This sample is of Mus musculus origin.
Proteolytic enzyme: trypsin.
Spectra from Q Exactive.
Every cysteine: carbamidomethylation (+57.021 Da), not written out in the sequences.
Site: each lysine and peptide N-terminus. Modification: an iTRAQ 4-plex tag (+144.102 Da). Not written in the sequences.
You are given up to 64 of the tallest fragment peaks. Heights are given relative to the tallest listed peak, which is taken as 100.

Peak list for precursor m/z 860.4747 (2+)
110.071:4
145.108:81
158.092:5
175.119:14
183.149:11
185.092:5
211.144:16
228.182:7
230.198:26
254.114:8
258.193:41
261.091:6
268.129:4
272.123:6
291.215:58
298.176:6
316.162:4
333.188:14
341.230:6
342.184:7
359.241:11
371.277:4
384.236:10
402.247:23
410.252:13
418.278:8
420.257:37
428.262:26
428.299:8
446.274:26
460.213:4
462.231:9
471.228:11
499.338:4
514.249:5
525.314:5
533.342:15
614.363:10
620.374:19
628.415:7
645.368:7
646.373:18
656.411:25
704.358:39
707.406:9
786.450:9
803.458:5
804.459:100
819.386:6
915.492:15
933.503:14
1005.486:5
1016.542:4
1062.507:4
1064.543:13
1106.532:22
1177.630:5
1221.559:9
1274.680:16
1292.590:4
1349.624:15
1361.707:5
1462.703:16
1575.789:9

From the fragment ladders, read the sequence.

The precursor has m/z 860.4747 and charge 2+, which gives a neutral mass of 1718.935 Da.

Take water plus a proton (19.018) as the start and read the y series from the C-terminus:
y1 291.215: +272.197 = K(+144.10)
y2 420.257: +129.042 = E
y3 533.342: +113.085 = L/I
y4 620.374: +87.032 = S
y5 707.406: +87.032 = S
y6 804.459: +97.053 = P
y7 933.503: +129.044 = E
y8 1064.543: +131.040 = M
y9 1177.630: +113.087 = L/I
y10 1274.680: +97.050 = P
y11 1361.707: +87.027 = S
Gap from the last y ion to MH+: 358.24 = a gap (could be L/I + T, after taking off the terminal +144.10, in either order)

b series | from N-terminus | start H+ (1.007):
b1 258.193: +257.186 = L/I with the terminal +144.10
b2 359.241: +101.048 = T
b3 446.274: +87.033 = S
b5 656.411: +210.137 = a gap (could be L/I + P, in either order)

The assignment is ITSPLMEPSSIEK, and calculation gives its mass as 1718.937 Da. These steps cannot tell L from I.

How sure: 0.99
Annotation: cleaved tag 145.108, int(PL-CO) 183.149, int(SP) 185.092, int(PL) 211.144, a1 230.198, int(PSS-H2O) 254.114, b1 258.193, int(ME) 261.091, int(PSS) 272.123, y1 291.215, int(SPL) 298.176, b2-H2O 341.230, int(PLM) 342.184, b2 359.241, y2-H2O 402.247, a3 418.278, y2 420.257, b3-H2O 428.262, b3 446.274, int(PLME) 471.228, int(PSSIE) 514.249, b4-H2O 525.314, y3 533.342, y4 620.374, a5 628.415, b5 656.411, y5 707.406, y6-H2O 786.450, y6 804.459, y7-H2O 915.492, y7 933.503, y8 1064.543, y9 1177.630, y10 1274.680, y11 1361.707